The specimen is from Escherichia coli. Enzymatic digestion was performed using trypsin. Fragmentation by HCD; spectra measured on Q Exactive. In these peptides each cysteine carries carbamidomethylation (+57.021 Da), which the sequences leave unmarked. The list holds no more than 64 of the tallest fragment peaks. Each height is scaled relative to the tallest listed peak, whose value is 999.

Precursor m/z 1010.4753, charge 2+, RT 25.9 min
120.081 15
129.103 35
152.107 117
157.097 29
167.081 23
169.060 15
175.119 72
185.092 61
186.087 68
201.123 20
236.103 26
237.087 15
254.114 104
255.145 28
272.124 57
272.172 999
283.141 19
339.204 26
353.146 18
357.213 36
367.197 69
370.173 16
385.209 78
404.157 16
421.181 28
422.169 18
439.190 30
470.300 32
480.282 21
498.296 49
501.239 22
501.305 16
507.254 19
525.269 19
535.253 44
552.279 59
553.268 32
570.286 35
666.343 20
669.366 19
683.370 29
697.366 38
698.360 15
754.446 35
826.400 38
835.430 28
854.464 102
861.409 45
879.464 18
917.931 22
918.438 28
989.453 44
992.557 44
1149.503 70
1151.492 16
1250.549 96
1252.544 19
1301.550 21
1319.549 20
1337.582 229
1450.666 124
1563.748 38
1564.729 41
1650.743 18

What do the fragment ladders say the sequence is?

The precursor has m/z 1010.4753 and charge 2+, which gives a neutral mass of 2018.936 Da.

y series, C-terminal residue first, counted from water plus a proton (19.018):
y1 175.119: +156.101 = R
y2 272.172: +97.053 = P
y4 501.239: +229.067 = a gap that fits D + N (order open)
y? 697.366: +196.127 = a gap that fits P + V (order open)
y? 826.400: +129.034 = E
y? 1149.503: +323.103 = a gap that fits C(+57.02) + Y (order open)
y? 1250.549: +101.046 = T
y? 1337.582: +87.033 = S
y? 1450.666: +113.084 = L/I
y? 1563.748: +113.082 = L/I
From the last y ion up to MH+: 456.20 = a gap that this step does not resolve

Reading the b ions from the N-terminus, with a proton (1.007) as the start:
b2 186.087: +185.080 = a gap that fits A + N, or G + Q (order open)
b3 283.141: +97.054 = P
b4 370.173: +87.032 = S
b6 570.286: +200.113 = a gap that fits L/I + S, or T + V (order open)
b7 683.370: +113.084 = L/I

b 370.173 plus y 1563.748 differs from the neutral mass plus two protons by 87.03 = S

Putting the steps together: [gap 185.080]PSSLLST[gap 323.103]E[gap 196.127][gap 229.067]PR. This is not a full sequence. L is written for L/I.

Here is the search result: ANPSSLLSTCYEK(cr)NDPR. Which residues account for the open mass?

185.080 Da is AN, whose residues add up to 185.080.
323.103 Da is C(cam)Y, whose residues add up to 323.094.
196.127 Da is K(cr), whose residues add up to 196.121.
229.067 Da is ND, whose residues add up to 229.070.
The peptide's calculated mass is 2018.937 Da.

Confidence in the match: firm, 99%
Identified fragments:
175.119	y1
272.172	y2
501.239	y4
697.366	y5
826.400	y6
1149.503	y8
1250.549	y9
1337.582	y10
1450.666	y11
1563.748	y12
917.931	y15²⁺
186.087	b2
283.141	b3
370.173	b4
570.286	b6
683.370	b7
169.060	b2-NH3
353.146	b4-NH3
439.190	b5-H2O
552.279	b6-H2O
553.268	b6-NH3
666.343	b7-NH3
255.145	a3
157.097	PS-CO internal
167.081	PS-H2O internal
185.092	PS internal
201.123	SL internal
254.114	PSS-H2O internal
272.124	PSS internal
385.209	PSSL internal
498.296	PSSLL internal
918.438	y15²⁺+i